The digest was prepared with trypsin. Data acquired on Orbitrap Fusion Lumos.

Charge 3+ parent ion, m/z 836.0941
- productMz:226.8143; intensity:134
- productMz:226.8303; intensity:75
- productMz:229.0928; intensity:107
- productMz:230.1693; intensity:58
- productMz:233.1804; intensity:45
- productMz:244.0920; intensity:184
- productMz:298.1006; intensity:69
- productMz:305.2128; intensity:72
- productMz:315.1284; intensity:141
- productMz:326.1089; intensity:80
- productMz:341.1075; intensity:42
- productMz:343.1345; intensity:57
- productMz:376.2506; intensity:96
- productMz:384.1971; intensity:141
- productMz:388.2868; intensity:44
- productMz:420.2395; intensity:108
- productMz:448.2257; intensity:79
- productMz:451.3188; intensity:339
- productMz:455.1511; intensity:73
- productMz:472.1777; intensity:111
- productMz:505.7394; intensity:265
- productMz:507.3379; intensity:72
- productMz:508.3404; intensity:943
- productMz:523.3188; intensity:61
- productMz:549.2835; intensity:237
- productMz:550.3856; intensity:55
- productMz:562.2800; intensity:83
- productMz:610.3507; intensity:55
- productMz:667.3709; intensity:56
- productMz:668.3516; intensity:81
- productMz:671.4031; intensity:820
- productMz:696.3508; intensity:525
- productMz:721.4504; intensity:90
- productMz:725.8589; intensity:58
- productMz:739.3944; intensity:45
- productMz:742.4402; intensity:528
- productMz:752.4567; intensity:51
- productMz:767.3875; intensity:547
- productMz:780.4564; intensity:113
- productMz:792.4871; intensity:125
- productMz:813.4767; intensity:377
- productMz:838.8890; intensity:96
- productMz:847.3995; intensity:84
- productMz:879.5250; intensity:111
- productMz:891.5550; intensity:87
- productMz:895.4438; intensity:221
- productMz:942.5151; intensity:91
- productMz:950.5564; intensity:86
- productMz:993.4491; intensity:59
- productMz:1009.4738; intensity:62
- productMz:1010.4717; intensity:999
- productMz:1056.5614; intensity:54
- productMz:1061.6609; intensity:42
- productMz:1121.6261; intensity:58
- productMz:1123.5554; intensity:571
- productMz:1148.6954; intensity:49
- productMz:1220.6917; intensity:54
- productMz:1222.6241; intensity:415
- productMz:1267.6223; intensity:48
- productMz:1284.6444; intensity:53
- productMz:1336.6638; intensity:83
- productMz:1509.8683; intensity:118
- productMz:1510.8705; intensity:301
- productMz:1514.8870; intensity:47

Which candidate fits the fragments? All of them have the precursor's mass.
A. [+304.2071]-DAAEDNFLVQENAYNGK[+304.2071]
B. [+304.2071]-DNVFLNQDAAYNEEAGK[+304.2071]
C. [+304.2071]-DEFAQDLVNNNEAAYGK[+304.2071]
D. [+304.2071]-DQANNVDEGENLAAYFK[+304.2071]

Candidate C.

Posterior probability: 99%
Assignments:
229.0928  internal-NN
244.0920  internal-QD
305.2128  whole tag
315.1284  internal-AQD
343.1345  internal-NNN
420.2395  b1
451.3188  y1
472.1777  internal-NNNE
508.3404  y2
549.2835  b2
668.3516  a3
671.4031  y3
696.3508  b3
739.3944  a4
742.4402  y4
767.3875  b4
813.4767  y5
895.4438  b5
942.5151  y6
993.4491  b6-NH3
1010.4717  b6
1056.5614  y7
1123.5554  b7
1222.6241  b8
1267.6223  y9-NH3
1284.6444  y9
1336.6638  b9
Apparently also in the isolation window: [+304.2071]-AFSGIVAGNVK[+304.2071] (2+, m/z 836.01): b2 523.3188, y2 550.3856, b3 610.3507, b4 667.3709, y4 721.4504, b5 780.4564, y5 792.4871, b6 879.5250, y6 891.5550, b7 950.5564, y8 1061.6609, b9 1121.6261, y9 1148.6954, b10 1220.6917